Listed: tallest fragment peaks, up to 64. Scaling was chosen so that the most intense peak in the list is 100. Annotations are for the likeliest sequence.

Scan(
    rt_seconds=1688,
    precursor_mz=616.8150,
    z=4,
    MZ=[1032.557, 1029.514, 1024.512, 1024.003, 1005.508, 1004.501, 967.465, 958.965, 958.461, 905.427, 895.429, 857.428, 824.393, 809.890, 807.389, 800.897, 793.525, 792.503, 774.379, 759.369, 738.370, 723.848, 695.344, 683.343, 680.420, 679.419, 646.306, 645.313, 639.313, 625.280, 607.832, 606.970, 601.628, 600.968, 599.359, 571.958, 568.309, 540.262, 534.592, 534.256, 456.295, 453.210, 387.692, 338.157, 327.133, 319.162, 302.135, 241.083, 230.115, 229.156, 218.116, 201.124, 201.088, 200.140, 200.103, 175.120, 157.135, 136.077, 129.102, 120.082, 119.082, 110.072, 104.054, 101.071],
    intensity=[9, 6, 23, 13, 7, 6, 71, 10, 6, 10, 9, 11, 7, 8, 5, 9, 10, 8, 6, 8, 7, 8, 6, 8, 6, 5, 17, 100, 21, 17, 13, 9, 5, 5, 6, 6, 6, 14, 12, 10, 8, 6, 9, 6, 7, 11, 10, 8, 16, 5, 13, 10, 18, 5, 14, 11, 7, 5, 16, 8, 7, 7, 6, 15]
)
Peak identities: 218.116 y2, 319.162 y3, 1029.514 y19 2+, 338.157 b5 2+, 774.379 b6, 387.692 b6 2+, 905.427 b7, 453.210 b7 2+, 723.848 b12 2+, 759.369 b13 2+, 809.890 b14 2+, 540.262 b14 3+, 606.970 b16 3+, 967.465 b17 2+, 645.313 b17 3+, 1024.003 b18 2+, 200.103 y2-H2O, 201.088 y2-NH3, 302.135 y3-NH3, 646.306 b11-H2O 2+, 800.897 b14-H2O 2+, 857.428 b15-H2O 2+, 958.461 b17-H2O 2+, 958.965 b17-NH3 2+, 201.124 internal IS, 230.115 internal TQ, 101.071 imm Q, 104.054 imm M, 110.072 imm H, 136.077 imm Y, 1024.512 b18 2+ isotope
Candidate sequences:
1. YRSHMVMPHGIHATISDLVTQA - very strong, 99%
Mods: none | Error: +6.4 ppm | Matched intensity: 63% | Peptide ends: one end was not made by the enzyme

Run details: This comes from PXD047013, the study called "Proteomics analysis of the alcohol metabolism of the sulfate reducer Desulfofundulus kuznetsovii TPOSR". Sampled organism(s): Desulfofundulus sp. TPOSR. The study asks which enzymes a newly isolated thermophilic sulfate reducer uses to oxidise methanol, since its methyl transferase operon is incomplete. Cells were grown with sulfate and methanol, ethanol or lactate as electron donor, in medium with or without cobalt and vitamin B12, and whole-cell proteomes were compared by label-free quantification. Sample conditions: strain: TPOSR (DSM 110707); genome: GCF_011393055.1; material: cells; treatment: lactate (20 mM) as electron donor; time: mid-exponential phase. Proteins were digested with trypsin. MS/MS on Orbitrap Exploris 480, fragmentation by HCD.